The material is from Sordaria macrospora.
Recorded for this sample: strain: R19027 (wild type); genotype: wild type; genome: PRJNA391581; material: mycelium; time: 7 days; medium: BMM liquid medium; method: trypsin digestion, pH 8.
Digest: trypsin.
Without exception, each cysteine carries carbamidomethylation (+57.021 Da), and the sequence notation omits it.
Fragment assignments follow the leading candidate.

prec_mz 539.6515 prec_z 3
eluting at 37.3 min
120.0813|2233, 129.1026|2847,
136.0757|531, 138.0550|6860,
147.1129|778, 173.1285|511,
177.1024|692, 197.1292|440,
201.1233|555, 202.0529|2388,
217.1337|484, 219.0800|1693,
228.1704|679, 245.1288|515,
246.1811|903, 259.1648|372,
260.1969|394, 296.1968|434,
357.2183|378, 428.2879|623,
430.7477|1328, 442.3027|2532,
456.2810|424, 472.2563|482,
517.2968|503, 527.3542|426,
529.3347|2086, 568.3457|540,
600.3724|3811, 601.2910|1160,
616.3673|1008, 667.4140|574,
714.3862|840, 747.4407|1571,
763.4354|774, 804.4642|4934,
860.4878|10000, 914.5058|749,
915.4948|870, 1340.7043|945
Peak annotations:
F immonium: 120.0813
y1-H2O: 129.1026
y1: 147.1129
y3++: 173.1285
b2: 228.1704
y2: 246.1811
internal-PVV: 296.1968
b4: 428.2879
y4: 442.3027
b5: 527.3542
y5: 529.3347
y6: 600.3724
b7-H2O: 667.4140
y7: 747.4407
y8: 804.4642
y9-H2O: 914.5058
y9-NH3: 915.4948
Hits:
1) VKTVVGTQGFASPVVK	confident, 99%
PTMs: none | Monoisotopic mass: 1615.9297 Da | Precursor mass error: +1.8 ppm | Source protein: Gfo/Idh/MocA-like oxidoreductase N-terminal domain-containing protein (SMACR_03899, A0A8S8ZQ12) | Residues: 137-152 | Order taken from the database: V1-K2, T3-V4, G6-Q8
Likely also present: AM[+15.9949]PFVQELK, 2+, precursor 539.78. Ions: b2 219.0800, y2 260.1969, y4 517.2968, y5 616.3673, y6 763.4354, y7 860.4878